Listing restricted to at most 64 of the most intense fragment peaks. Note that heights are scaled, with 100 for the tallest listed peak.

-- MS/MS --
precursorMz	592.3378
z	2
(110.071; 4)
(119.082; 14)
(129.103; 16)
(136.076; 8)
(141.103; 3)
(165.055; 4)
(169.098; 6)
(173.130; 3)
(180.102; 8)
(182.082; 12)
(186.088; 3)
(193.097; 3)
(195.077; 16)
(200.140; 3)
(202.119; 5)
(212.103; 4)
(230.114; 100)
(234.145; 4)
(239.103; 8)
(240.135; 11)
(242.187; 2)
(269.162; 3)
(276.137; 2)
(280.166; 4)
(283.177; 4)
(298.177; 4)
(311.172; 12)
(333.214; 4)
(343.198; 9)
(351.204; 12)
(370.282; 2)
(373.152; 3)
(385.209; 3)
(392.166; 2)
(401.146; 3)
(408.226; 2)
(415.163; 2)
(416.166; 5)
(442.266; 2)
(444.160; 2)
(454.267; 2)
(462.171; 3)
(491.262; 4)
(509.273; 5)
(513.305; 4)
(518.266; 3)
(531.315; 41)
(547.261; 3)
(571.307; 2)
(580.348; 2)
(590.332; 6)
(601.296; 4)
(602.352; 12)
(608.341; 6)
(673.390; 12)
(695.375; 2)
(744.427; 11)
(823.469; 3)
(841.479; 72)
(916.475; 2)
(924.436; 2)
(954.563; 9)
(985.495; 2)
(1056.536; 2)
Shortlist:
1. TQLPAAAPTVSK - 0.99
PTMs: none; Mass error: +0.2 ppm; Cleavages seen: 8 of 11; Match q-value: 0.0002; Precursor neutral mass: 1182.661 Da
Fragment ions: 234.145 = y2, 333.214 = y3, 531.315 = y5, 602.352 = y6, 673.390 = y7, 744.427 = y8, 841.479 = y9, 954.563 = y10, 230.114 = b2, 343.198 = b3, 129.103 = y1-H2O, 513.305 = y5-H2O, 823.469 = y9-H2O, 212.103 = b2-H2O, 202.119 = a2, 141.103 = internal PA-CO, 169.098 = internal PA, 240.135 = internal PAA, 280.166 = internal PTV-H2O, 298.177 = internal PTV, 311.172 = internal PAAA, 385.209 = internal PTVS, 408.226 = internal PAAAP, 509.273 = internal PAAAPT

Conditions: This one is from Caenorhabditis elegans. The sample: strain: syp-4::ha(ie29); gfp::cosa-1(meIs8); genotype: HA-tagged SYP-4, GFP-tagged COSA-1; material: meiotic nuclei from germline; time: young adult (48 hours after L1); medium: peptone-enriched nematode growth medium with E. coli OP50; treatment: bait: anti-HA antibody (SYP-4::HA); extract: anti-HA immunoprecipitation, in-gel digestion. Enzyme used for proteolysis: chymotrypsin.